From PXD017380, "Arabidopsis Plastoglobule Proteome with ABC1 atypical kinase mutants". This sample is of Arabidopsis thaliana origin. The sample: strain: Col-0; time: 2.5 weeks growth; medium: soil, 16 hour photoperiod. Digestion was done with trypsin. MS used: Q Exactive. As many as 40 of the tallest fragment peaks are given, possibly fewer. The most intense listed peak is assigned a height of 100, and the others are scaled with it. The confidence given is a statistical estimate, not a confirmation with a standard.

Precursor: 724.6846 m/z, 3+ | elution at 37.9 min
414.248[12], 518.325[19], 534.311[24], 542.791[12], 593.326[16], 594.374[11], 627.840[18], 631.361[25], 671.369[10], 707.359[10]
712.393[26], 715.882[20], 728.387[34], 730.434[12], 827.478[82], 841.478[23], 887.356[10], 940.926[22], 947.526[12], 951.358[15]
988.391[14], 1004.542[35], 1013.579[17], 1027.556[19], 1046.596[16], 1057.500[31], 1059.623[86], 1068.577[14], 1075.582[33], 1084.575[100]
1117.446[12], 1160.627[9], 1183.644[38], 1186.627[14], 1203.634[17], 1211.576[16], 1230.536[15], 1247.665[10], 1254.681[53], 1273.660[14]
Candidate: AGSMDNGDGIAVGWLGHP[+15.9949]VFR (35%); alternatively something unlisted (65%)
Observed mass: 2171.032 Da
Annotated peaks: y4 (534.311) | y9^2+ (542.791) | y11^2+ (627.840) | y5 (671.369) | y6 (728.387) | y7 (841.478) | y8 (1027.556) | y9 (1084.575) | y10 (1183.644) | y11 (1254.681)